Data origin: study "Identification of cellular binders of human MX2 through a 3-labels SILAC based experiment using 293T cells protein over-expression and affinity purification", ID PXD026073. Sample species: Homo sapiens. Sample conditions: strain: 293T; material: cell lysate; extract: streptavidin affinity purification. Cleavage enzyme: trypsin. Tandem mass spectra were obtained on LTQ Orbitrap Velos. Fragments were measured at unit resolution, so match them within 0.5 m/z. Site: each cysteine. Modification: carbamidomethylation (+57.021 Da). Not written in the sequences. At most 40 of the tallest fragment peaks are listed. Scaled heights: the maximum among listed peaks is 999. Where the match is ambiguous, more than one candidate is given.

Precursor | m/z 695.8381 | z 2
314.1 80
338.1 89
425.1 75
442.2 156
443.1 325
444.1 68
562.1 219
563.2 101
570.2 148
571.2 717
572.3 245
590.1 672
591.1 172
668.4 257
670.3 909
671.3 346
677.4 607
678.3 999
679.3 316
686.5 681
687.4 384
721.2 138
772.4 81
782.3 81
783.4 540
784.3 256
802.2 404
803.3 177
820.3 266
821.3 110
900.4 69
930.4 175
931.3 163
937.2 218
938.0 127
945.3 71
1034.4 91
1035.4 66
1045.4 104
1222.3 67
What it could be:
#1 ESEDFIVEQYK[+4.0251] [0.99]
Calculated mass: 1389.6602 Da
Matched intensity: 56%
Bonds covered: 7 of 10
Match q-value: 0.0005
Protein: DNA replication licensing factor MCM6 (MCM6, Q14566)
Location: 589-599
Organism: Homo sapiens
Neutral mass: 1389.662 Da
Stretches of unproven order: E1-E3, Y10-K11
Peak labels: y5 at 670.3; y4 at 571.2; p-H2O^2 at 686.5; b5-H2O at 590.1; y6 at 783.4; y5 13C at 671.3; b4-H2O at 443.1; b7 at 820.3; y6 13C at 784.3; y4 13C at 572.3; y7 at 930.4; b5-H2O 13C at 591.1; y3 at 442.2; b6 at 721.2; b7 13C at 821.3; y8 at 1045.4; y2 at 314.1; y3-NH3 at 425.1; b10-H2O at 1222.3